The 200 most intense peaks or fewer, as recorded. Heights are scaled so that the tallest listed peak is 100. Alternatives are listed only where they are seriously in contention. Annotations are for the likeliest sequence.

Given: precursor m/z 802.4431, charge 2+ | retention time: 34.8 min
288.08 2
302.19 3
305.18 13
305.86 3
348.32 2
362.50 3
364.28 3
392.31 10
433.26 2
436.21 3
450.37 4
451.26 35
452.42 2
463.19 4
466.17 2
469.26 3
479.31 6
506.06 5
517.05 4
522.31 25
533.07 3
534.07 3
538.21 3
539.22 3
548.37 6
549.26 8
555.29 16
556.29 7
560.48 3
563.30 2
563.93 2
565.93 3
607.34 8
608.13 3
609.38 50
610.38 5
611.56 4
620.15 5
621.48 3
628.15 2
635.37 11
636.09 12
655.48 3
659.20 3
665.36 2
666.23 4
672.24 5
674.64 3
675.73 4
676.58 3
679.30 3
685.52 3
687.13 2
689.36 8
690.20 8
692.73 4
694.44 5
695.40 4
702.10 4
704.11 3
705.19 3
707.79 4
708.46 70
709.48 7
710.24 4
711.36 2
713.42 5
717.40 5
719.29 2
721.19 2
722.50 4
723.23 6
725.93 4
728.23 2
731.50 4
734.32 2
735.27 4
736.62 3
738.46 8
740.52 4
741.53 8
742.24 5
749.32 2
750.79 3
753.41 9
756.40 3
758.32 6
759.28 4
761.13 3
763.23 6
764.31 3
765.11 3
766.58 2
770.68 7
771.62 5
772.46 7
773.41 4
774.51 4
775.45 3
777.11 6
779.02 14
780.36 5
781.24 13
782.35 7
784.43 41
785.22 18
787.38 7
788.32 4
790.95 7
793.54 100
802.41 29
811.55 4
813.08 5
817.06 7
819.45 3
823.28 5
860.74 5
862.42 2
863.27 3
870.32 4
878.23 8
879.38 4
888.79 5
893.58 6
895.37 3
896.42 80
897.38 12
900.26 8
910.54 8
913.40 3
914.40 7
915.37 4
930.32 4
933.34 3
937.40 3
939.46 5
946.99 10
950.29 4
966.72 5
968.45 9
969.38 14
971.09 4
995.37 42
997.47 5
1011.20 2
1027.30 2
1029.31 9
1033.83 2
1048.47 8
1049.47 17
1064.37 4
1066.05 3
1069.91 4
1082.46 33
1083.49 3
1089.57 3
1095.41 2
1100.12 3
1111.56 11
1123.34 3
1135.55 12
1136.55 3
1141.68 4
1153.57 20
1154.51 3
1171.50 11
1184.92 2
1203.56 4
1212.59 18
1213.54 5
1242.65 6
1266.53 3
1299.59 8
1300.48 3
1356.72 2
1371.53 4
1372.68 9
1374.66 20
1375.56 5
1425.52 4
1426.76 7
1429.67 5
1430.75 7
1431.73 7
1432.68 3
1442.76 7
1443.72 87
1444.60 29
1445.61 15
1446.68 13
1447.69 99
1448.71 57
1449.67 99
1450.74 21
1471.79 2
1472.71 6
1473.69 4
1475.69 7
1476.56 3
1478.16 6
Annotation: 451.26 (y1) | 522.31 (y2) | 609.38 (y3) | 708.46 (y4) | 910.54 (y6) | 997.47 (y7) | 1111.56 (y8) | 1212.59 (y9) | 392.31 (b1) | 607.34 (b3) | 781.24 (b5) | 896.42 (b6) | 995.37 (b7) | 1082.46 (b8) | 1153.57 (b9) | 1135.55 (b9-18) | 753.41 (a5) | 793.54 (parent-18^2) | 452.42 (y1 13C) | 610.38 (y3 13C) | 709.48 (y4 13C) | 782.35 (b5 13C) | 897.38 (b6 13C) | 1083.49 (b8 13C) | 1154.51 (b9 13C) | 1213.54 (y9 13C)
Suggested sequence: [TMTpro]-STNSSDVSAK[TMTpro]
Est. probability: 99%
Elemental formula: C54[13C]14H116N14[15N]4O25
Precursor mass error: +0.4 ppm
Bonds covered: 9 of 9
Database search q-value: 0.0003
Protein's organism: Homo sapiens
Neutral mass: 1602.872 Da
Stretches of unproven order: none

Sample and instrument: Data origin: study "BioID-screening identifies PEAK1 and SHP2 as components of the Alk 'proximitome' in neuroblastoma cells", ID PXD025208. The sample originates from Homo sapiens. Streptavidin pull-down of biotinylated proteins, on-bead LysC/trypsin digestion, TMTpro 16-plex labelling, high-pH reversed-phase fractionation into 5 fractions; nanoLC C18 on Orbitrap Fusion Lumos, SPS-MS3 reporter quantitation. Sample conditions: strain: neuroblastoma cell line expressing inducible ALK-BirA*; material: cells; extract: streptavidin pull-down of biotinylated proteins. Proteolysis: trypsin. The instrument was Orbitrap Fusion Lumos, and the fragmentation method was CID. MS2 resolution: low (0.5 m/z tolerance).